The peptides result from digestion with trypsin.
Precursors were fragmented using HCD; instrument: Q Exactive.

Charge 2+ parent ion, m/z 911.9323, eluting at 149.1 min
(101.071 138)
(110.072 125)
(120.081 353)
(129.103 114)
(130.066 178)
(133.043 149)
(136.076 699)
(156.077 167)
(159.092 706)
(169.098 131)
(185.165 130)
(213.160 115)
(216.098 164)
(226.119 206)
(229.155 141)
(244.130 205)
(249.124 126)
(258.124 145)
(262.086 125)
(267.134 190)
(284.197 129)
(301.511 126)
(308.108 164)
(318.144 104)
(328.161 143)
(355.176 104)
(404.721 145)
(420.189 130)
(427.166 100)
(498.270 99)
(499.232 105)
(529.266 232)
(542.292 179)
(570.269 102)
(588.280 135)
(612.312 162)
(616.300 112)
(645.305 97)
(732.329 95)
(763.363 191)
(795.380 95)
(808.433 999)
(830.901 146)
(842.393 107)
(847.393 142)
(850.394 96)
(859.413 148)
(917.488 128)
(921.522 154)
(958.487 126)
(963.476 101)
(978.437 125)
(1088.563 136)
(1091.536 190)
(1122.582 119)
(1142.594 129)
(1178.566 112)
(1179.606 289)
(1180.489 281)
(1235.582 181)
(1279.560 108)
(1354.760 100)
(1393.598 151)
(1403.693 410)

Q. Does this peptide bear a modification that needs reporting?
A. No.

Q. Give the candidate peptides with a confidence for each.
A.
1) KDDGISFSLQSGPAWAGS [confident]

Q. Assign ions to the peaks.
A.
- imm Q, 101.071
- imm F, 120.081
- imm W, 159.092
- y3-H2O, 216.098
- b2-H2O, 226.119
- b2, 244.130
- internal PAW, 355.176
- y4, 420.189
- b5, 529.266
- y6-H2O, 570.269
- y6, 588.280
- b6, 616.300
- y7, 645.305
- y8, 732.329
- b7, 763.363
- b15++, 795.380
- b16++, 830.901
- y9-H2O, 842.393
- b8, 850.394
- b17++, 859.413
- b9, 963.476
- b10, 1091.536
- b11, 1178.566
- b12, 1235.582
- b14, 1403.693

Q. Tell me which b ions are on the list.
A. b2, b5, b6, b7, b8, b9, b10, b11, b12, b14, b15, b16 and b17.